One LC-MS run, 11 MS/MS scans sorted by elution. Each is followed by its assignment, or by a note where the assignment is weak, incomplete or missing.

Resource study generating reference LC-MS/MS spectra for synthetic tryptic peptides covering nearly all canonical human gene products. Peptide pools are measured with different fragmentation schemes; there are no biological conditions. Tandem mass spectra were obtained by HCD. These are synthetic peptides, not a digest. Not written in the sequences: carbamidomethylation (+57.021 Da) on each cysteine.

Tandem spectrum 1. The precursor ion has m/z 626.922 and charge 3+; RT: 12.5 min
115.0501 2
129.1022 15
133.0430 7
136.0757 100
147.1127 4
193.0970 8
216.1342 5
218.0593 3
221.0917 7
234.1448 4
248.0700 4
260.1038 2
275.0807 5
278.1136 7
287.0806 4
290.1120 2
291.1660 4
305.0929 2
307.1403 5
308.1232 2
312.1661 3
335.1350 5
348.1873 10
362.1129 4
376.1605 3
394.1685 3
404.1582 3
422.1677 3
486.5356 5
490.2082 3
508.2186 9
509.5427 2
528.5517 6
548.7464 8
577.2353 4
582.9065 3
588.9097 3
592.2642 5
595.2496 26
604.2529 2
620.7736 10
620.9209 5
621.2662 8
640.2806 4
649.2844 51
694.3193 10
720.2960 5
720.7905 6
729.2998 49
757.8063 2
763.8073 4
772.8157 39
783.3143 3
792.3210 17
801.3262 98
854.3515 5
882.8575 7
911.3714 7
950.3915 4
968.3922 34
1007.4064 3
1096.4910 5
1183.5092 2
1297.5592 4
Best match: GGYGSCGGSKGGCVSCGGSK (secure, 99%)
Precursor neutral mass: 1877.744 Da
Peak labels: 115.05: b2, 129.10: y1-H2O, 133.04: immonium C(cam), 136.08: immonium Y, 147.11: y1, 193.10: int GY-CO, 216.13: y2-H2O, 218.06: int CG, 221.09: int GY, 234.14: y2, 248.07: int SC, 260.10: b3-H2O, 275.08: int CGG, 278.11: b3, 287.08: int GSC-H2O, 290.11: int YGS-H2O, 291.17: y3, 305.09: int GSC, 307.14: a4, 308.12: int YGS, 335.14: b4, 348.19: y4, 362.11: int GSCG, 404.16: b5-H2O, 422.17: b5, 490.21: y5-H2O, 508.22: y5, 548.75: y11++, 577.24: y6-H2O, 588.91: y18+++, 592.26: y12++, 595.25: y6, 620.77: y13++, 620.92: prec-H2O+++, 640.28: y14-H2O++, 649.28: y14++, 694.32: y7, 720.30: y15-H2O++, 720.79: y15-NH3++, 729.30: y15++, 763.81: y16-H2O++, 772.82: y16++, 792.32: y17-H2O++, 801.33: y17++, 854.35: y8, 882.86: y18++, 911.37: b10, 968.39: b11, 1007.41: b12-H2O, 1096.49: y11, 1183.51: y12, 1297.56: y14

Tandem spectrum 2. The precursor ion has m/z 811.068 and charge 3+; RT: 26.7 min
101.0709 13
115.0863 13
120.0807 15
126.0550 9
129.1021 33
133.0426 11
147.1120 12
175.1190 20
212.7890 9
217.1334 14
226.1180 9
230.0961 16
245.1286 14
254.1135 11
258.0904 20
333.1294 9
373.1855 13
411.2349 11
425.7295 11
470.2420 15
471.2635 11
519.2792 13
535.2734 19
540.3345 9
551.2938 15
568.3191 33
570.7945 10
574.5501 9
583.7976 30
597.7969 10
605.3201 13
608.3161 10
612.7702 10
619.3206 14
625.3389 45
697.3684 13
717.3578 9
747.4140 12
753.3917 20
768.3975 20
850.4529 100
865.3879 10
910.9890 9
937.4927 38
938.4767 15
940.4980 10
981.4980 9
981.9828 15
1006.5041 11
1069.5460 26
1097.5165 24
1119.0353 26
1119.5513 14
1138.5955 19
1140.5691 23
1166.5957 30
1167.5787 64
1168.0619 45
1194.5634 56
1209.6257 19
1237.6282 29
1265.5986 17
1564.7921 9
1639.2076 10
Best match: PPFQPRSVQEAPCSPQGPPAQR (secure, 99%)
Precursor neutral mass: 2430.182 Da
Peak labels: 101.07: immonium Q, 120.08: immonium F, 133.04: immonium C(cam), 175.12: y1, 217.13: int PF-CO, 226.12: int QP, 230.10: int PC-CO, 245.13: int PF, 258.09: int PC, 373.19: int PFQ, 425.73: y8++, 470.24: b4, 471.26: y4, 519.28: b9++, 551.29: y5-NH3, 568.32: y5, 583.80: b10++, 597.80: y11++, 608.32: y6-NH3, 619.32: b11++, 625.34: y6, 753.39: y7, 850.45: y8, 937.49: y9, 981.50: y18++, 1097.52: y10, 1119.04: y20++, 1138.60: a10, 1166.60: b10, 1167.58: y21++, 1194.56: y11, 1237.63: b11, 1265.60: y12

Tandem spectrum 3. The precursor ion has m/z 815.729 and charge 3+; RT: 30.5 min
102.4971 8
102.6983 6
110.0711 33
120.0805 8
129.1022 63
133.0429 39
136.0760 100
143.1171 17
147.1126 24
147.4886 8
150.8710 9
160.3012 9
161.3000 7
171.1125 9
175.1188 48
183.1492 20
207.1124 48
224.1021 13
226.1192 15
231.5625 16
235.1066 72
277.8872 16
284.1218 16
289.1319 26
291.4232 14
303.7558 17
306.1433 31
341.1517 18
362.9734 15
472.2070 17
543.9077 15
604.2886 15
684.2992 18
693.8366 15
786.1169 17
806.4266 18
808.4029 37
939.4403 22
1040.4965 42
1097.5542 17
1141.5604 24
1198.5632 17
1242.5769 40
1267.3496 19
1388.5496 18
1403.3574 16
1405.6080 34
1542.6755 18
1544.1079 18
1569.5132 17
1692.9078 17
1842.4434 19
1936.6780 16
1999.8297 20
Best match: YAAVCKPLHYTTTMTTTVCAR (probable, 90%)
Precursor neutral mass: 2444.165 Da
Peak labels: 110.07: immonium H, 133.04: immonium C(cam), 136.08: immonium Y, 143.12: int AV-CO, 171.11: int AV, 175.12: y1, 207.11: a2, 235.11: b2, 289.13: int CK, 306.14: b3, 808.40: y7, 939.44: y8, 1040.50: y9, 1141.56: y20++, 1242.58: y11, 1542.68: y13

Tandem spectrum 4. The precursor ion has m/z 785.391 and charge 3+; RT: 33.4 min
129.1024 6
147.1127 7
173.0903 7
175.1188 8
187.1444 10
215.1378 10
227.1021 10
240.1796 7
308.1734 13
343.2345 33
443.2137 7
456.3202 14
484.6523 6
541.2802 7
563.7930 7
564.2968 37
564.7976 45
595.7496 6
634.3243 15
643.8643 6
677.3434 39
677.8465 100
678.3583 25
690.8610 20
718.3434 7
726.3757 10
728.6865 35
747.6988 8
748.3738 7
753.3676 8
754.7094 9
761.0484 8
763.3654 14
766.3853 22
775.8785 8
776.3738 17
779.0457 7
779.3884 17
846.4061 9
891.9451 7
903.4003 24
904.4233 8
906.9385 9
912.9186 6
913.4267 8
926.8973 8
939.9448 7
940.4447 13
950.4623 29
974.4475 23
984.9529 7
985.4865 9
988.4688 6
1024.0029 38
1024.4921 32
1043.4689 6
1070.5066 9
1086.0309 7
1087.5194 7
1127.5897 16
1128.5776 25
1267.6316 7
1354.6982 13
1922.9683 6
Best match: LGHFSQRPWSALAGQACSPQR (probable, 90%)
Precursor neutral mass: 2353.151 Da
Peak labels: 175.12: y1, 308.17: b3, 634.32: b11++, 690.86: b12++, 718.34: y6, 726.38: b13++, 728.69: y19+++, 747.70: y20+++, 779.39: prec-H2O+++, 903.40: y8, 906.94: y16++, 950.46: y17++, 974.45: y9, 1024.00: y18++, 1070.51: y10-NH3, 1087.52: y10, 1267.63: b11

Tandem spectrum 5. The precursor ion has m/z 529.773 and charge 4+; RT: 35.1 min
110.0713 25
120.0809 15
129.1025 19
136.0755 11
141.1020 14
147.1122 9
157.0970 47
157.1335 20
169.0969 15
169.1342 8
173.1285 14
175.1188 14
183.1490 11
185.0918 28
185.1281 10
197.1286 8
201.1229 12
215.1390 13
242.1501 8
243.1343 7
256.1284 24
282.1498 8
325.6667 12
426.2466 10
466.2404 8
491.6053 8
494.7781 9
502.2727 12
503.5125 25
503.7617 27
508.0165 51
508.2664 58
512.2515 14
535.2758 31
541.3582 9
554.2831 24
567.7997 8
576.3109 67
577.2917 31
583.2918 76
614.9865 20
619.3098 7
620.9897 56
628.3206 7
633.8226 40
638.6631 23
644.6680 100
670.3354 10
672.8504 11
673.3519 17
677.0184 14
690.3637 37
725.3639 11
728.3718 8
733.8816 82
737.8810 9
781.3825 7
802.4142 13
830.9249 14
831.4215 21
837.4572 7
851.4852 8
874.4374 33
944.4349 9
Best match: SPALSGHSIDYHFYPRLR (secure, 99%)
Precursor neutral mass: 2115.063 Da
Peak labels: 110.07: immonium H, 120.08: immonium F, 136.08: immonium Y, 141.10: int PA-CO, 157.10: a2, 157.13: int AL-CO, 169.10: int PA, 173.13: int LS-CO, 175.12: y1, 185.09: b2, 185.13: int AL, 201.12: int LS, 256.13: b3, 325.67: b7++, 426.25: y6++, 494.78: y7++, 508.02: y17++++, 508.27: y17++++ isotope, 535.28: y12+++, 541.36: y4, 554.28: y13+++, 567.80: y8-NH3++, 576.31: y8++, 583.29: y14+++, 620.99: y15+++, 633.82: y9++, 644.67: y16+++, 677.02: y17+++, 690.36: y10++, 725.36: y11-NH3++, 733.88: y11++, 802.41: y12++, 830.92: y13++, 831.42: y13++ isotope, 851.49: y6, 874.44: y14++

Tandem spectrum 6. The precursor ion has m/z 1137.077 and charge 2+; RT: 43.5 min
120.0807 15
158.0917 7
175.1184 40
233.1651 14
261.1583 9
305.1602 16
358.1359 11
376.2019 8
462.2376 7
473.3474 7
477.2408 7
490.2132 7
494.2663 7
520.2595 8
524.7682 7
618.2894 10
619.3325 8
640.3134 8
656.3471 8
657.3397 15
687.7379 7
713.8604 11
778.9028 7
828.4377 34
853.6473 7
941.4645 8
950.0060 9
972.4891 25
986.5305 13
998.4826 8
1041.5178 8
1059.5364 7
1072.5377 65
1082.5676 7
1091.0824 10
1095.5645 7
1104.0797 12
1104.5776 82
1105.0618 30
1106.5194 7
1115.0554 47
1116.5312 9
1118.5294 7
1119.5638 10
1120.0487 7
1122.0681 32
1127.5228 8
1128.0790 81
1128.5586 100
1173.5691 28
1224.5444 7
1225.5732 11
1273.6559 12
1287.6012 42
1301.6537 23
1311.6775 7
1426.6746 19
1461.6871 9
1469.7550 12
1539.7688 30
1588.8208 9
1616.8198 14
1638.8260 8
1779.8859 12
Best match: FINNEVLRNGGSPAFYTAFR (secure, 99%)
Precursor neutral mass: 2272.139 Da
Peak labels: 120.08: immonium F, 158.09: y1-NH3, 175.12: y1, 233.17: a2, 261.16: b2, 305.16: y2-NH3, 358.14: int NNE, 376.20: y3-NH3, 477.24: y4-NH3, 494.27: y4, 618.29: b5, 640.31: y5-NH3, 657.34: y5, 713.86: y13-NH3++, 778.90: y14++, 828.44: y15++, 941.46: y17-NH3++, 972.49: y8, 986.53: b8, 998.48: y18-NH3++, 1041.52: y9-H2O, 1059.54: y9, 1082.57: b9-H2O, 1116.53: y10, 1128.08: prec-H2O++, 1128.56: prec-NH3++, 1173.57: y11, 1287.60: y12, 1301.65: b12, 1426.67: y13-NH3, 1469.76: b14, 1539.77: y14-NH3, 1588.82: a15, 1616.82: b15, 1638.83: y15-NH3, 1779.89: b16

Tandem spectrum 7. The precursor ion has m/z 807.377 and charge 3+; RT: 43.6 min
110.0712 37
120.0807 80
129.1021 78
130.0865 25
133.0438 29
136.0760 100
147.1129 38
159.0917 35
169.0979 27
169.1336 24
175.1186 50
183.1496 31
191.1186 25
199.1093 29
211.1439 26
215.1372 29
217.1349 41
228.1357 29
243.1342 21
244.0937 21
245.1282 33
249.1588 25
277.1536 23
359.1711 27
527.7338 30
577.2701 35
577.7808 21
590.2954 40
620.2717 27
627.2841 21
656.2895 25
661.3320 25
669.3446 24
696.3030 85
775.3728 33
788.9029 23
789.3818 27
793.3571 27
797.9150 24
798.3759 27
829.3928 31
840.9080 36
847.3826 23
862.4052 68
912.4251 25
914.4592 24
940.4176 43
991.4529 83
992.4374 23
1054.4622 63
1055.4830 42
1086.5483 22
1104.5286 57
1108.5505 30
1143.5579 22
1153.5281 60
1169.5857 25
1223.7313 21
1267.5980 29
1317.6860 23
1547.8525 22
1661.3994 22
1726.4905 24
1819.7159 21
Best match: LEHSNDPFNVYIESNAWQEK (secure, 99%)
Precursor neutral mass: 2419.109 Da
Peak labels: 110.07: immonium H, 120.08: immonium F, 129.10: y1-H2O, 130.09: y1-NH3, 136.08: immonium Y, 147.11: y1, 159.09: immonium W, 215.14: a2, 217.13: int PF-CO, 243.13: b2, 245.13: int PF, 249.16: int YI-CO, 277.15: int YI, 359.17: int PFN, 527.73: b9++, 577.27: b10++, 590.30: y4, 661.33: y5, 696.30: b6, 775.37: y6, 793.36: b7, 862.41: y7, 912.43: a8, 940.42: b8, 991.45: y8, 1054.46: b9, 1104.53: y9, 1153.53: b10, 1267.60: y10

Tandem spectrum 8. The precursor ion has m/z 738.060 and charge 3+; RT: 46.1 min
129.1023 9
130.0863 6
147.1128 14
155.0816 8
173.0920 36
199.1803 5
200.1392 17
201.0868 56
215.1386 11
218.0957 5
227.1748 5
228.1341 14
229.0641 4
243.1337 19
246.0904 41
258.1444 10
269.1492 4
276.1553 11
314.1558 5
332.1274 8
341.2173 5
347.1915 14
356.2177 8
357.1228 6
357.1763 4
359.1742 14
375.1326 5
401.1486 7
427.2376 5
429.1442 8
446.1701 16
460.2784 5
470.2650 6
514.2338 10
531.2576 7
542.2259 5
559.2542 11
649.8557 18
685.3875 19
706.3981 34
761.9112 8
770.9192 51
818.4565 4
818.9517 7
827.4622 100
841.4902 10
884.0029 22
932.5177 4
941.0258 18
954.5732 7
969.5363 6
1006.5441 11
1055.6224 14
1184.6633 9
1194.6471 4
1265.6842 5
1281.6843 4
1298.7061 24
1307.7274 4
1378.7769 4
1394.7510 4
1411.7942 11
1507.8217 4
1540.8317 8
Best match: AEMNILEINETLRPQLAEK (secure, 99%)
Precursor neutral mass: 2211.158 Da
Peak labels: 129.10: y1-H2O, 130.09: y1-NH3, 147.11: y1, 173.09: a2, 199.18: int IL-CO, 200.14: int NI-CO, 201.09: b2, 215.14: int TL, 218.10: int MN-CO, 227.17: int IL, 228.13: int NI, 243.13: int LE, 246.09: int MN, 258.14: y2-H2O, 276.16: y2, 332.13: b3, 341.22: int NIL, 347.19: y3, 356.22: int ILE, 357.12: int EMN-H2O, 357.18: int EIN, 359.17: int MNI, 375.13: int EMN, 429.14: b4-NH3, 446.17: b4, 460.28: y4, 531.26: a5, 542.23: b5-NH3, 559.25: b5, 649.86: y11++, 685.39: y6, 706.40: y12++, 761.91: y13-H2O++, 770.92: y13++, 818.46: y14-H2O++, 818.95: y14-NH3++, 827.46: y14++, 841.49: y7, 884.00: y15++, 932.52: y16-NH3++, 941.03: y16++, 954.57: y8, 1006.54: y17++, 1055.62: y9, 1184.66: y10, 1281.68: y11-NH3, 1298.71: y11, 1394.75: y12-NH3, 1411.79: y12, 1540.83: y13

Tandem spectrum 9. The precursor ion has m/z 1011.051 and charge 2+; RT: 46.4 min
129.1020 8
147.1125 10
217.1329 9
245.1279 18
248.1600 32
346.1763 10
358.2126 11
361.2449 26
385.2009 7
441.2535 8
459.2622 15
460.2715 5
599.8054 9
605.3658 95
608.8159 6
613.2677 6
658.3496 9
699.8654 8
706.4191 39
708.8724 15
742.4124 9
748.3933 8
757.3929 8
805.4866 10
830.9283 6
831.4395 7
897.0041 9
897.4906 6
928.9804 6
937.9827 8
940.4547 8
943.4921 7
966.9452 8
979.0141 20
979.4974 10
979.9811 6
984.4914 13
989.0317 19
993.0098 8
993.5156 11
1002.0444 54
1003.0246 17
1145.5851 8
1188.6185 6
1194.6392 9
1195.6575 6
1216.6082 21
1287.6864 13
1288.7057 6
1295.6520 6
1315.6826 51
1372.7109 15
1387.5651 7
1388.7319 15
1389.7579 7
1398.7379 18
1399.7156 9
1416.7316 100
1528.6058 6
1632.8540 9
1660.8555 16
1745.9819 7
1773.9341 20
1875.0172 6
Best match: MPRMILSNTTAVTPFLTK (secure, 99%)
Precursor neutral mass: 2020.087 Da
Peak labels: 129.10: y1-H2O, 147.11: y1, 217.13: int PF-CO, 245.13: int PF, 248.16: y2, 346.18: int TPF, 358.21: int PFL, 361.24: y3, 385.20: b3, 459.26: int TPFL, 599.81: b11-H2O++, 605.37: y5, 608.82: b11++, 658.35: b12++, 699.87: b13-H2O++, 706.42: y6, 708.87: b13++, 742.41: b6, 748.39: b14-H2O++, 757.39: b14++, 805.49: y7, 830.93: b15++, 897.00: y16++, 928.98: b17-H2O++, 937.98: b17++, 943.49: b8, 1002.04: prec-H2O++, 1145.59: b10, 1188.62: a11, 1216.61: b11, 1287.69: a12, 1315.68: b12, 1388.73: a13, 1398.74: b13-H2O, 1399.72: b13-NH3, 1416.73: b13, 1632.85: a15, 1660.86: b15, 1773.93: b16, 1875.02: b17

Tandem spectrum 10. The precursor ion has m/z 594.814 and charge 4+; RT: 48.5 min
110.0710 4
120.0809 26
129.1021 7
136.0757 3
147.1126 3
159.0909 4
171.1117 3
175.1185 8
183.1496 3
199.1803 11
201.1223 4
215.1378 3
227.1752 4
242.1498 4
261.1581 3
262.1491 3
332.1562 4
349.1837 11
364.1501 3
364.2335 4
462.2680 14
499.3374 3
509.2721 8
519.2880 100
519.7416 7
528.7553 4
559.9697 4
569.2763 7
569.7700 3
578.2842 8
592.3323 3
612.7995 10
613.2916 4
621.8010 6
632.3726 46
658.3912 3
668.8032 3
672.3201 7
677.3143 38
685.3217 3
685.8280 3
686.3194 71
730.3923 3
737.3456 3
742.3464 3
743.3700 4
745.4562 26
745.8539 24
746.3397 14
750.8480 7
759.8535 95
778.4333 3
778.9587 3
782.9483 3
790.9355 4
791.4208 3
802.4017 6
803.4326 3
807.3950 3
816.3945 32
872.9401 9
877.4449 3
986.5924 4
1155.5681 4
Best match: MERINHTSSVSEFILLGLSSR (secure, 99%)
Precursor neutral mass: 2375.227 Da
Peak labels: 110.07: immonium H, 120.08: immonium F, 171.11: int LG, 175.12: y1, 199.18: int IL-CO, 201.12: int LS, 227.18: int IL, 261.16: int FI, 262.15: y2, 332.16: y3-NH3, 349.18: y3, 364.15: int SEF, 462.27: y4, 519.29: y5, 519.74: b9-H2O++, 528.76: b9++, 569.28: b10-H2O++, 569.77: b10-NH3++, 578.28: b10++, 612.80: b11-H2O++, 613.29: b11-NH3++, 621.80: b11++, 632.37: y6, 677.31: b12-H2O++, 686.32: b12++, 745.46: y7, 750.85: b13-H2O++, 759.85: b13++, 807.40: b14-H2O++, 816.39: b14++, 872.94: b15++, 1155.57: b10

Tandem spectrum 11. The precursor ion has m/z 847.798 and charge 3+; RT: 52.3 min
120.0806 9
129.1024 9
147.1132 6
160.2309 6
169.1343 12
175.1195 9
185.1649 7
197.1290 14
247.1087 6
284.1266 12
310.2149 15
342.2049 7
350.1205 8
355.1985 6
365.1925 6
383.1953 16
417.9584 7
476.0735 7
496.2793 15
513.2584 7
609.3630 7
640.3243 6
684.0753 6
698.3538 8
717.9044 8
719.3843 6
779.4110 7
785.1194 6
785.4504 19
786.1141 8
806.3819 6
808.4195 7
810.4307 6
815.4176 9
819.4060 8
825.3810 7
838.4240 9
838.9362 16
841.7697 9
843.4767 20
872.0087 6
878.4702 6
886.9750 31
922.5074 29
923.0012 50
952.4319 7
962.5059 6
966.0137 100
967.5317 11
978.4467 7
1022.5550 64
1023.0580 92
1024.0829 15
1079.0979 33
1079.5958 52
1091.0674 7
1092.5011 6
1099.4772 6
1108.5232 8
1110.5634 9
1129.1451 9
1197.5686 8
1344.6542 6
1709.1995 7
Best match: ASPEIISGRMTTALILYSAIFMR (uncertain, 60%); alternatively something else (uncertain, 40%)
Precursor neutral mass: 2540.372 Da
Peak labels: 120.08: immonium F, 175.12: y1, 513.26: b10-NH3++, 966.01: y17++, 1022.56: y18++, 1023.06: y18++ isotope, 1079.10: y19++, 1079.60: y19++ isotope